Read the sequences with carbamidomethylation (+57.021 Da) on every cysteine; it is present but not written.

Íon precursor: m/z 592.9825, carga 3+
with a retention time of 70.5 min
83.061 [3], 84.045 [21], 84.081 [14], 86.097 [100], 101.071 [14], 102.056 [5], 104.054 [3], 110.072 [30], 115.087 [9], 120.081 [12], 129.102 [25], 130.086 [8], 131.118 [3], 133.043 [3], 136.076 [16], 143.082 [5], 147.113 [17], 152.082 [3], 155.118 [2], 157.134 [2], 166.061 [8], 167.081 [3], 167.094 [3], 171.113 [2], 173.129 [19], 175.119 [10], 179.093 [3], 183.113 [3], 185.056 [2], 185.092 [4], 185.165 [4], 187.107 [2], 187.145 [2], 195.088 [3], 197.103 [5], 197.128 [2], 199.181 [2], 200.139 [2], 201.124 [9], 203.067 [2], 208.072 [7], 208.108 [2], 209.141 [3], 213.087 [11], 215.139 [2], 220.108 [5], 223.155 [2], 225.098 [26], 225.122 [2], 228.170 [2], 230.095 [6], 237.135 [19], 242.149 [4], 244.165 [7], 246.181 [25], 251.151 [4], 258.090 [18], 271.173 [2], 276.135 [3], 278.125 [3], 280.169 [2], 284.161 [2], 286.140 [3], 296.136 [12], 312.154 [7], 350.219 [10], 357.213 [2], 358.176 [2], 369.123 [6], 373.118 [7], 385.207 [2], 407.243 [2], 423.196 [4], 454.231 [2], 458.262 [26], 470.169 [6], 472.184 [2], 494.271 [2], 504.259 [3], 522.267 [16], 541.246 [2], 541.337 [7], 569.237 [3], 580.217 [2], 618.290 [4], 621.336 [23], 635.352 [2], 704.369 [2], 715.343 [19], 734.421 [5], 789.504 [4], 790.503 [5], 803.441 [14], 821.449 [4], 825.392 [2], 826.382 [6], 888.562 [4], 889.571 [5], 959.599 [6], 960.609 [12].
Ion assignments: {"y1 +K": 147.113, "y2 +V": 246.181, "y4 +PD": 458.262, "y5 +C": 618.290, "y6 +P": 715.343, "y6^2": 358.176, "b2 +VH": 237.135, "b3 +L": 350.219, "b4 +G": 407.243, "b5 +D": 522.267, "b6 +V": 621.336, "b7 +I": 734.421, "b8 +S": 821.449, "y1-H2O": 129.102, "y1-NH3": 130.086, "y2-H2O": 228.170, "y7-H2O": 825.392, "y7-NH3": 826.382, "b5-H2O": 504.259, "b8-H2O": 803.441, "a2": 209.141, "a5": 494.271, "internal-LG": 171.113, "internal-IS-CO": 173.129, "internal-IS-H2O": 183.113, "internal-PD-CO": 185.092, "internal-IS": 201.124, "internal-PD": 213.087, "internal-HL-CO": 223.155, "internal-PC-CO": 230.095, "internal-IQ": 242.149, "internal-HL": 251.151, "internal-PC": 258.090, "internal-LGD": 286.140, "internal-PDV": 312.154, "internal-CPD": 373.118, "internal-LGDV": 385.207, "internal-HLGD": 423.196, "internal-PCPD": 470.169, "internal-CPDV": 472.184, "internal-PCPDV": 569.237, "Q-NH3 immonium": 84.045, "K-NH3 immonium": 84.081, "L/I immonium": 86.097, "Q immonium": 101.071, "H immonium": 110.072, "C(cam) immonium": 133.043}
Interpretation: VHLGDVISIQPCPDVK, probability 0.99
PTMs: only the fixed ones
Elemental formula: C78H129N21O24S
Share of listed intensity explained: 68%
From protein: Transitional endoplasmic reticulum ATPase (VCP, A0ABI7XMA1)
Location: 94-109
Protein's organism: Felis catus
Measured neutral mass: 1775.926 Da
Order taken from the database: V1-H2, I9-Q10, P13-D14
Probably co-isolated: SHAVFQIILR, 2+, precursor 592.36. Ions: y1 175.119, b2 225.098, b3 296.136, y6 789.504, y7 888.562, y8 959.599

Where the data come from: The sample derives from Felis catus. Experimental condition: material: brain tissue; health: healthy. Enzymatic digestion was performed using trypsin. Which instrument and fragmentation? Q Exactive HF and HCD.